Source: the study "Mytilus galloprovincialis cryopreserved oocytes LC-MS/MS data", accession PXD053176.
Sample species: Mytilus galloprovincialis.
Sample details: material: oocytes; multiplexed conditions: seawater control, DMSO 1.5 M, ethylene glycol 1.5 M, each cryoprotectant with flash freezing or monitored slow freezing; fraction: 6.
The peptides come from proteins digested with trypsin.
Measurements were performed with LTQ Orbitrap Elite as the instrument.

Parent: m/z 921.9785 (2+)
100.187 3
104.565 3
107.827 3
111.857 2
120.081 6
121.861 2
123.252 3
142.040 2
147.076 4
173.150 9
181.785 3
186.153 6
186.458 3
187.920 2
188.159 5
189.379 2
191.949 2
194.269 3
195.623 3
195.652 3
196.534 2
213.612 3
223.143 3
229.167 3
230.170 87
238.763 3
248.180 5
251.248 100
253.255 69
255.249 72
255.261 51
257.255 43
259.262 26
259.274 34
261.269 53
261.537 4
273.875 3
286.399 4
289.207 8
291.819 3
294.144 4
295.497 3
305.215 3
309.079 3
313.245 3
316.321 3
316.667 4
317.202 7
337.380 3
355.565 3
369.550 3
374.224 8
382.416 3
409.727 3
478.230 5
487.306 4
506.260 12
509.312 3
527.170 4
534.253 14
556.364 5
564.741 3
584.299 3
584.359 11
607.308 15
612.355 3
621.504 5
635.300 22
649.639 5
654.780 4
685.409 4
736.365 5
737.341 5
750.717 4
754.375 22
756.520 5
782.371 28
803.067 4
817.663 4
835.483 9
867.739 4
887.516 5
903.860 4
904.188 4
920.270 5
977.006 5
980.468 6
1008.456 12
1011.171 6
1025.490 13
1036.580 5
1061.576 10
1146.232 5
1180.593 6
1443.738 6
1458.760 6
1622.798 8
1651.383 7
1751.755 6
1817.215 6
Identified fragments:
- 120.08: Imm-F
- 147.08: y1
- 230.17: whole tag
- 289.21: a1
- 294.14: y2
- 317.20: b1
- 374.22: b2
- 478.23: y4
- 506.26: a3
- 534.25: b3
- 607.31: a4
- 635.30: b4
- 754.38: a5
- 782.37: b5
- 835.48: y5
- 980.47: a7
- 1008.46: b7
- 1061.58: y7
Peptide candidates:
1. (tmt)-SGC(cam)TFPEK(tmt)PSFQ - 90%
Modifications: a TMT 6/10/11-plex tag on the N-terminus, carbamidomethylation on C3 and a TMT 6/10/11-plex tag on K8
Chemical formula: C77[13C]8H129N17[15N]2O24S
Explained intensity: 27%
Backbone bonds with an ion: 9 of 11
Observed mass: 1841.942 Da